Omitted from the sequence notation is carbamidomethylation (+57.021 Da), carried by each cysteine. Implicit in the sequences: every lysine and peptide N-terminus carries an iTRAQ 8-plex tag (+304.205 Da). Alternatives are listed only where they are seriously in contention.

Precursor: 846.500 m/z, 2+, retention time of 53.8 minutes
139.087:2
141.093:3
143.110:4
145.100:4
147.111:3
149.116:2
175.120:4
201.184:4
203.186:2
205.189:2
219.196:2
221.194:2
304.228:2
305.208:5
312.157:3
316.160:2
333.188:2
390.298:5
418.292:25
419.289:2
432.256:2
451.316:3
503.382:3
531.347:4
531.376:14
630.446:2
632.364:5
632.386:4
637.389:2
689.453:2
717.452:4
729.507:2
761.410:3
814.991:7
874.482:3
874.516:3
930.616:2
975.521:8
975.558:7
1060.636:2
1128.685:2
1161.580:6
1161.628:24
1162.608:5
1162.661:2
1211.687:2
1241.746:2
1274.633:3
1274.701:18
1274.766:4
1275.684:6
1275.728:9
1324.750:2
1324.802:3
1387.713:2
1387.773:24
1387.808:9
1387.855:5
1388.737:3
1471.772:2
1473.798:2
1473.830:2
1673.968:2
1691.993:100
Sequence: LLWTLESLVTGR, probability 99%
Chemical formula: C71[13C]7H130N19[15N]O21
Intensity explained: 56%
Bonds covered: 9 of 11
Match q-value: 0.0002
From protein: Aldehyde dehydrogenase domain-containing protein (ALDH16A1, A0ABI7Z6V8)
Protein positions: 118-129
Species: Felis catus
Measured neutral mass: 1690.985 Da
Residues the ladder does not order: S7-L8, T10-G11
Ions assigned: 175.12 [y1] | 316.16 [y3-NH3] | 333.19 [y3] | 390.30 [a1] | 418.29 [b1] | 432.26 [y4] | 503.38 [a2] | 531.38 [b2] | 632.36 [y6] | 689.45 [a3] | 717.45 [b3] | 761.41 [y7] | 874.52 [y8] | 975.56 [y9] | 1060.64 [b6] | 1161.63 [y10] | 1274.70 [y11] | 1691.99 [parent]

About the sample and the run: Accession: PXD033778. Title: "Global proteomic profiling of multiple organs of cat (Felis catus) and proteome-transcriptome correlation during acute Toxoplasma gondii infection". Sample organism: Felis catus. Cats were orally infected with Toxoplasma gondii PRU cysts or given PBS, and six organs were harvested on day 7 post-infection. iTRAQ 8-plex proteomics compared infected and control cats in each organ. The sample: time: 7 days post-infection. Peptides were produced with trypsin as the protease. The instrument used was TripleTOF 5600.